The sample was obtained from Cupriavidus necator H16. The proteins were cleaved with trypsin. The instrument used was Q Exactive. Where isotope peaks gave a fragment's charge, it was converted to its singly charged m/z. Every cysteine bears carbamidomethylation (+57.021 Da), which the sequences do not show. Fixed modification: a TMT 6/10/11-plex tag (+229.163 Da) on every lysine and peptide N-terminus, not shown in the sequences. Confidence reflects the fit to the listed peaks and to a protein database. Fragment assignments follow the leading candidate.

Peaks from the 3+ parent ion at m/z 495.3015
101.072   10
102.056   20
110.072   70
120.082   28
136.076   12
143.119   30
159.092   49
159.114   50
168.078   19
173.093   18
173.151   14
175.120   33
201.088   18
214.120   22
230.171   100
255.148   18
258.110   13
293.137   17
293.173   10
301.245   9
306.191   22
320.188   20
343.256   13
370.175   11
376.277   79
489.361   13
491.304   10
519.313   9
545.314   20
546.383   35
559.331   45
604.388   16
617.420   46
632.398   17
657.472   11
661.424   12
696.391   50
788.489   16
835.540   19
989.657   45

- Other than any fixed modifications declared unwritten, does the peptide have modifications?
  Negative.

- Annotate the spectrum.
  102.056 -> E immonium, 110.072 -> H immonium, 230.171 -> whole tag, 376.277 -> y(1), 491.304 -> y(2), 559.331 -> b(3), 604.388 -> y(3), 696.391 -> b(4)

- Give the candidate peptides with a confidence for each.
  SIEHAIIDK 0.98

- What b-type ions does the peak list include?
  b3 and b4.